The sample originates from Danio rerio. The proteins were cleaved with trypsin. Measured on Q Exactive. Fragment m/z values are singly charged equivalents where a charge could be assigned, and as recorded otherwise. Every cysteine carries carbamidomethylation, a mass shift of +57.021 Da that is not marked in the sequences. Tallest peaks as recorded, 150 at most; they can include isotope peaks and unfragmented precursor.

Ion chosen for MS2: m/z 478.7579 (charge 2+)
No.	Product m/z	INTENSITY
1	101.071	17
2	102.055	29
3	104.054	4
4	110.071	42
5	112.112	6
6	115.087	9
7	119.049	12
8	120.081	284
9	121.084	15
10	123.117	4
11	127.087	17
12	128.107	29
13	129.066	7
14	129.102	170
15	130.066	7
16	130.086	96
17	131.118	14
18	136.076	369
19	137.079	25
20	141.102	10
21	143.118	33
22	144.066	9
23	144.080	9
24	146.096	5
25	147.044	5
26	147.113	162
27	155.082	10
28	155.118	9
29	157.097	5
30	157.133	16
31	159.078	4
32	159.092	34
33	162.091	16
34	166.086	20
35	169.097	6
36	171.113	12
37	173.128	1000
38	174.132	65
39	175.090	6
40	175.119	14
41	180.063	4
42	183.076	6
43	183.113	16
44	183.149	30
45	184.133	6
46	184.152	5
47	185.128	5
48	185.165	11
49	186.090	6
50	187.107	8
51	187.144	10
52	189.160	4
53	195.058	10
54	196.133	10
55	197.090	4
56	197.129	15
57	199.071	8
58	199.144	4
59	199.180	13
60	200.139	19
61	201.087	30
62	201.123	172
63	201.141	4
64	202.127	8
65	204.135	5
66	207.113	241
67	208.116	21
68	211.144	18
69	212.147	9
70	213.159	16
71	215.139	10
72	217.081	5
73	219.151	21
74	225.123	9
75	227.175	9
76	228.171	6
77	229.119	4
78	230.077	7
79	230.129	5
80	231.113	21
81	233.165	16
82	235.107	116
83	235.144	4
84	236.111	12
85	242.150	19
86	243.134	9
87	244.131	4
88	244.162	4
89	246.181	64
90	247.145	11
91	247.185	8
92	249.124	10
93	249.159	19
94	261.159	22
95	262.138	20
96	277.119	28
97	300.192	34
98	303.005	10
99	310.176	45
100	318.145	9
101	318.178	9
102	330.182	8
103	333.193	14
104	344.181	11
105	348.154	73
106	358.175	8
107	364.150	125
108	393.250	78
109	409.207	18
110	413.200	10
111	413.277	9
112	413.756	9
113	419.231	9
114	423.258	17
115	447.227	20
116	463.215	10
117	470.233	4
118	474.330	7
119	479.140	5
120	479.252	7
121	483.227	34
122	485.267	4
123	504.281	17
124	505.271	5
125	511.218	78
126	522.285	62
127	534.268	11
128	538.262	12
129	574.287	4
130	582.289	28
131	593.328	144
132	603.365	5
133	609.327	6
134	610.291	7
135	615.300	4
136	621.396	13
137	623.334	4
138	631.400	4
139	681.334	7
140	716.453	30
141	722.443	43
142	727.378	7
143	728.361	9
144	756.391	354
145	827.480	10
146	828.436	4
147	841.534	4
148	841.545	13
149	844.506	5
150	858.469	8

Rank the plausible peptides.
SLYAEFVK
Assignment confidence: very strong, 99%
Next best: none in contention

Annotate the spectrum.
mz,ion
173.128,a2
136.076,Y immonium
756.391,y6
120.081,F immonium
207.113,internal YA-CO
201.123,b2
129.102,y1-H2O
147.113,y1
593.328,y5
364.150,internal YAE
235.107,internal YA
130.086,y1-NH3
393.250,y3
511.218,internal YAEF
348.154,internal AEF
174.132,a2 isotope
246.181,y2
201.087,internal AE
102.055,E immonium
277.119,internal EF
137.079,Y immonium isotope
208.116,internal YA-CO isotope
219.151,internal FV-CO
447.227,internal AEFV
504.281,y4-H2O
183.113,b2-H2O
121.084,F immonium isotope
236.111,internal YA isotope
247.145,internal FV
249.124,internal EF-CO
202.127,b2 isotope
247.185,y2 isotope
228.171,y2-H2O
183.076,internal AE-H2O

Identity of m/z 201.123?
mz=201.123; ion=b2; description=the first 2 residues (SL), charge 1+

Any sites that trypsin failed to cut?
The peptide contains none.

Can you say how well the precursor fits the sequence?
A theoretical m/z of 478.7580 puts the error at -0.2 ppm.